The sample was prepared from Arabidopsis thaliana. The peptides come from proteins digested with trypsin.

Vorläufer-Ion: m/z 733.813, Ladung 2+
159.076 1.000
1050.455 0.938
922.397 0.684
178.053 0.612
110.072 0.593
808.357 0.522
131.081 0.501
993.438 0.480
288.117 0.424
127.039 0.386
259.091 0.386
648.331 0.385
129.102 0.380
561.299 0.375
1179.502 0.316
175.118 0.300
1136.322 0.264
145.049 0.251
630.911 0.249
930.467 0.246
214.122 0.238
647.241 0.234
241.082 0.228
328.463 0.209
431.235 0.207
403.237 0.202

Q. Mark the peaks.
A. y1 (175.118), y3 (403.237), y5 (561.299), y6 (648.331), y7 (808.357), y8 (922.397), y9 (993.438), y10 (1050.455), y11 (1179.502), b2 (159.076), b3 (288.117), a2 (131.081), int EE-H2O (241.082), int EE (259.091)

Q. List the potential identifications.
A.
1) SAEEGANC[Carbamidomethyl]SSAVER (secure)

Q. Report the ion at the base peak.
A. The identity of the m/z 159.076 peak is b2: the first 2 residues (SA), charge 1+.